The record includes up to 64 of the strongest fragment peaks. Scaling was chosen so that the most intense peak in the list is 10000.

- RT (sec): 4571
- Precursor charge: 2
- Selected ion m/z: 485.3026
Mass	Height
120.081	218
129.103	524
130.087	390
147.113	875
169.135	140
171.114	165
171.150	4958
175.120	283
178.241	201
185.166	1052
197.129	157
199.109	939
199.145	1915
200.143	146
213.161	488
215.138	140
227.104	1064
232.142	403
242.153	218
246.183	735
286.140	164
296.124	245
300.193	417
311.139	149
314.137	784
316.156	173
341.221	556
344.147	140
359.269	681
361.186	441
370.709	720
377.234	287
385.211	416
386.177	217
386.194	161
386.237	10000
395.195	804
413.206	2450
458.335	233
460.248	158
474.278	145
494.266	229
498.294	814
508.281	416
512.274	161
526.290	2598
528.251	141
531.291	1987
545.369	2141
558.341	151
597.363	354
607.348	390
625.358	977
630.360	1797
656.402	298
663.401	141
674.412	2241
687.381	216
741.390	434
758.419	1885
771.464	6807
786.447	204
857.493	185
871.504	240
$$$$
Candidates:
1. VVPESVIVK (0.99)
Mods: none; Mass error: +0.0 ppm; Bond coverage: 7 of 8; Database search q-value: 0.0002; Protein match: Prion-like-(Q/N-rich)-domain-bearing protein (CELE_ZK180.6, Q23447); Position in protein: 262-270; Taxon: Caenorhabditis elegans; Observed mass: 968.591 Da; Order not shown by the fragments: none
Ion assignments: y1 (147.113); y2 (246.183); y3 (359.269); y4 (458.335); y5 (545.369); y6 (674.412); y7 (771.464); y7^2 (386.237); b2 (199.145); b5 (512.274); y1-H2O (129.103); y1-NH3 (130.087); y6-H2O (656.402); y7-H2O^2 (377.234); b5-H2O (494.266); a2 (171.150); int(VP-CO) (169.135); int(VI-CO) (185.166); int(VP) (197.129); int(PE-CO) (199.109); int(VI) (213.161); int(PE) (227.104); int(PES-H2O) (296.124); int(SVI) (300.193); int(PES) (314.137); int(VPES) (413.206); int(PESVI) (526.290); int(PESVIV) (625.358)
Probably mixed in: IAVEIAAGAR/2 at m/z 485.79, with y1 (175.120); y6 (558.341); b6 (597.363); y7 (687.381); y8 (786.447); y9 (857.493)

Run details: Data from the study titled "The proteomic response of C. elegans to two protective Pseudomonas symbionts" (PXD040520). Sample from Caenorhabditis elegans. Experimental condition: material: whole body; genotype: wild type; treatment: Pseudomonas lurida MYb11; time: 12 h post L4 (young adult); medium: peptone-free medium plates. Enzyme: trypsin. Instrument used: Orbitrap Fusion Lumos. Fragmentation used: HCD.